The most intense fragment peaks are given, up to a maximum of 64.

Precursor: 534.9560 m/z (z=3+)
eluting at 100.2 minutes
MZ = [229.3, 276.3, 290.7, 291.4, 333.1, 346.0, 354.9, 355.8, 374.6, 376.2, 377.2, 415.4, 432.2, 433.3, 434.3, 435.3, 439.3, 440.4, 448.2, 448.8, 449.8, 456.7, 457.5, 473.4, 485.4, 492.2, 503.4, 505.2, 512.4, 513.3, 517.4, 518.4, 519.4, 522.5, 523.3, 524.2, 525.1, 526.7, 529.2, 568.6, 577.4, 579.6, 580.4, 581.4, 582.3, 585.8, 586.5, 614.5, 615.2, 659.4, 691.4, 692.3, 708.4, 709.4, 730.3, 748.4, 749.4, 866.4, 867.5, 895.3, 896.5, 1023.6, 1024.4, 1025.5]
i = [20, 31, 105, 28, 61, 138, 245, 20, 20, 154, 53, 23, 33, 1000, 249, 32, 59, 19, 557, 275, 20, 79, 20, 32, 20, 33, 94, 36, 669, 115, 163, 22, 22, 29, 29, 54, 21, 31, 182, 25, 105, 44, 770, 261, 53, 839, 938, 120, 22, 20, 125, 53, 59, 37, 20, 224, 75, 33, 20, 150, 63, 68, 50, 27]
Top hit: [TMT6plex]-STSGEGFQFGK[TMT6plex]
ID confidence: 99%
Other possibilities: n/a
PTMs: a TMT 6/10/11-plex tag on the N-terminus and a TMT 6/10/11-plex tag on K11
Calculated monoisotopic mass: 1601.8455 Da
Precursor error: +0.4 ppm
Share of listed intensity explained: 69%
Bond coverage: 7 of 10
Order taken from the database: S1-S3, G4-E5
Annotated peaks: 433.3 is y2; 585.8 is b9^2+; 580.4 is y3; 512.4 is b8^2+; 448.2 is b7^2+; 581.4 is y3 isotope; 434.3 is y2 isotope; 354.9 is y4^2+; 748.4 is b6; 529.2 is parent-18^3+; 376.2 is y1; 895.3 is b7; 691.4 is b5 or y4-17; 614.5 is b10^2+; 290.7 is y3^2+; 503.4 is b8-18^2+; 456.7 is y6^2+; 749.4 is b6 isotope; 896.5 is b7 isotope; 708.4 is y4; 377.2 is y1 isotope; 505.2 is b3; 415.4 is y2-18; 374.6 is b6^2+; 730.3 is b6-18

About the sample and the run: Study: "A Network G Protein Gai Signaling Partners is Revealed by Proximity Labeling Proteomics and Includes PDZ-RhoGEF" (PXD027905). Sample source (organism): Homo sapiens. Digestion was done with trypsin. Fragment spectra were generated by CID and measured on Orbitrap Fusion. Fragment tolerance: 0.5 m/z.